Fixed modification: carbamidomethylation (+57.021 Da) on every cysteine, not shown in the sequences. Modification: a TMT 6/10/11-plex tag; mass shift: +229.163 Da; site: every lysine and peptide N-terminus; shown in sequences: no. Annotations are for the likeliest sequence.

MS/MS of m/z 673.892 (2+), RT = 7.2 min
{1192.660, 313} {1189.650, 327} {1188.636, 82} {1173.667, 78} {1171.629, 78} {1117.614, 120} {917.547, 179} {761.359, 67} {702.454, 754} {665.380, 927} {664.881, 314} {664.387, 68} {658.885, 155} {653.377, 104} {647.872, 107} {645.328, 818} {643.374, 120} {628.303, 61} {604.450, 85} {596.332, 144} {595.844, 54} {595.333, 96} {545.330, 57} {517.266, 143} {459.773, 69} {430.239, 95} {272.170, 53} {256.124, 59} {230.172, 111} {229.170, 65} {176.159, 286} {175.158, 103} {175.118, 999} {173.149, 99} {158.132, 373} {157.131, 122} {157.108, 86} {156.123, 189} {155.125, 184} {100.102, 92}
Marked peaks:
| m/z | ion |
|---|---|
| 175.118 | y1 |
| 665.380 | precursor-NH3++ |
| 645.328 | y6 |
| 702.454 | b2 |
| 664.881 | precursor-H2O++ |
| 917.547 | b4 |
| 517.266 | y5 |
| 430.239 | y4 |
| 157.108 | y1-H2O |
| 628.303 | y6-NH3 |
Top hit: KDQSPGTR, 0.90
Molecular formula: C51[13C]8H101N15[15N]2O18 | Calculated monoisotopic mass: 1345.7720 Da | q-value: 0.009 | Precursor neutral mass: 1345.769 Da | Order not shown by the fragments: K1-D2, P5-T7

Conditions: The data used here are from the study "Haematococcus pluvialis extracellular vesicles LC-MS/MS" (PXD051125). Sample conditions: organism: Haematococcus pluvialis; material: extracellular vesicles from culture medium; treatment: high light (350 µmol/m2/s) and sodium acetate (45 mM) stress; extract: exosome protein extraction kit, tryptic peptides; method: TMT labelling, HPLC fractionation, LC-MS/MS. The peptides result from digestion with trypsin.